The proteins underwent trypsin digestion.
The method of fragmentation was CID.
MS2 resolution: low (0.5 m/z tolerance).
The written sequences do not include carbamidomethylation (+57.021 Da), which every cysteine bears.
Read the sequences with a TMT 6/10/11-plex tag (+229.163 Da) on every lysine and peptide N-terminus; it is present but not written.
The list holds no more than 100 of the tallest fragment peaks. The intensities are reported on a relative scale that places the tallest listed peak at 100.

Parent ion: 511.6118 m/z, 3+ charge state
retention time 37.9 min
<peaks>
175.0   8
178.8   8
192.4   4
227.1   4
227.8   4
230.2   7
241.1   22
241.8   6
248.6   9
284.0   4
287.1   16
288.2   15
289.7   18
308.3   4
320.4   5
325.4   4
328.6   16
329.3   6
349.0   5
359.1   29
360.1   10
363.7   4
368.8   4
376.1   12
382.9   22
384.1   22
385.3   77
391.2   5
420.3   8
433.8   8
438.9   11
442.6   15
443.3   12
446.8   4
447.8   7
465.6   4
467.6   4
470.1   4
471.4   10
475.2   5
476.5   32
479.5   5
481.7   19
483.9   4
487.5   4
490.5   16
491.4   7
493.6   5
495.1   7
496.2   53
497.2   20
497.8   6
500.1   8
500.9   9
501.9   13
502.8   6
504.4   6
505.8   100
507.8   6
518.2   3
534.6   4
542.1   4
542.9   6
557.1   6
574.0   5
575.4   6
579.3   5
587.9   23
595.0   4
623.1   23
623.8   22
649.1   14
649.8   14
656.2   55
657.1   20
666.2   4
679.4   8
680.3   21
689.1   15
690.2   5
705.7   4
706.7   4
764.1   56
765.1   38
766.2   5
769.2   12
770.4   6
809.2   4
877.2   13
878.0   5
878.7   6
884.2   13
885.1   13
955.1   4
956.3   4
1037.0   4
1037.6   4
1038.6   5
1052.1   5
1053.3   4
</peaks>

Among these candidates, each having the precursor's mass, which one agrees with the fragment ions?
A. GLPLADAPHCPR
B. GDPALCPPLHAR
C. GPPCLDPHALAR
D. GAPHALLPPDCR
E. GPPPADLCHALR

E (GPPPADLCHALR). The matched b and y ions number 7 for A, 11 for B, 12 for C, 8 for D and 25 for E.

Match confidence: 0.99
Peak labels: 175.0 -> y1, 248.6 -> y4++, 287.1 -> b1, 328.6 -> y5++, 359.1 -> y3, 360.1 -> y3 isotope, 382.9 -> b6++, 384.1 -> b2, 385.3 -> y6++, 433.8 -> y7-H2O++, 442.6 -> y7++, 496.2 -> y4, 497.2 -> y4 isotope, 505.8 -> prec-H2O+++, 587.9 -> b9++, 656.2 -> y5, 657.1 -> y5 isotope, 680.3 -> b11++, 764.1 -> b6, 769.2 -> y6, 770.4 -> y6 isotope, 884.2 -> y7